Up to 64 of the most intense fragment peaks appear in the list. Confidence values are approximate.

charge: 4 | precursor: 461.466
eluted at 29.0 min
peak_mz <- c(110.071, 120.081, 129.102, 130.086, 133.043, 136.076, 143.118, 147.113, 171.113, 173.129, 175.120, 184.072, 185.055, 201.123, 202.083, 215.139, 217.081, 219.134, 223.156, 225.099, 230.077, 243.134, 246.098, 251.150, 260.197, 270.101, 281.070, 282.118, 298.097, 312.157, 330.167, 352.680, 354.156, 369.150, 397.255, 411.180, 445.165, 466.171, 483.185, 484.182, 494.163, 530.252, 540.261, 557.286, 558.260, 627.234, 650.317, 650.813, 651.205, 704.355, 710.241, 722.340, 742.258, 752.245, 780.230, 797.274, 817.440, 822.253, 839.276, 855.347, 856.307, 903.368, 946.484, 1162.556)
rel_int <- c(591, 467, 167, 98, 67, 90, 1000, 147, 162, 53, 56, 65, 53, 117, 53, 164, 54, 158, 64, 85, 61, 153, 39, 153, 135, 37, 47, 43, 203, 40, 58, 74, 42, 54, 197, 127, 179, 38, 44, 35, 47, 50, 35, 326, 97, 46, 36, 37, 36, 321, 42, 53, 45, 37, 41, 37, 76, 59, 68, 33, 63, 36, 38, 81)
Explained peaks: 110.07 Imm-H; 120.08 Imm-F; 129.10 y(1)-H2O+; 130.09 y(1)-NH3+; 133.04 Imm-C(cam); 143.12 a(2)+; 147.11 y(1)+; 171.11 b(2)+; 202.08 internal ND-CO; 215.14 internal EL-CO; 217.08 internal SE; 223.16 internal HL-CO; 225.10 internal SH; 230.08 internal ND; 243.13 internal EL; 251.15 internal HL; 260.20 y(2)+; 270.10 internal C[+57.0215]H-CO; 282.12 internal GSH; 298.10 internal C[+57.0215]H; 352.68 y(5)++; 369.15 internal GSHS; 397.26 y(3)+; 411.18 internal C[+57.0215]HL; 445.17 internal FC[+57.0215]H; 483.19 internal HSEE; 540.26 y(4)-NH3+; 557.29 y(4)+; 650.32 y(10)++; 650.81 y(10)++ isotope; 704.36 y(5)+; 722.34 y(12)++; 817.44 y(6)+; 946.48 y(7)+; 1162.56 y(9)+
Candidate sequences:
1) AVNDGSHSEELFC[+57.0215]HLK, 99%
Molecular formula: C78H119N23O27S
Share of listed intensity explained: 77%
Bond coverage: 11 of 15
Measured neutral mass: 1841.835 Da
Order not shown by the fragments: A1-V2, N3-D4, G5-S6, S8-E9

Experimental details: Recorded for this sample: run type: standard. Fragmented using HCD. The sample consists of synthetic peptides.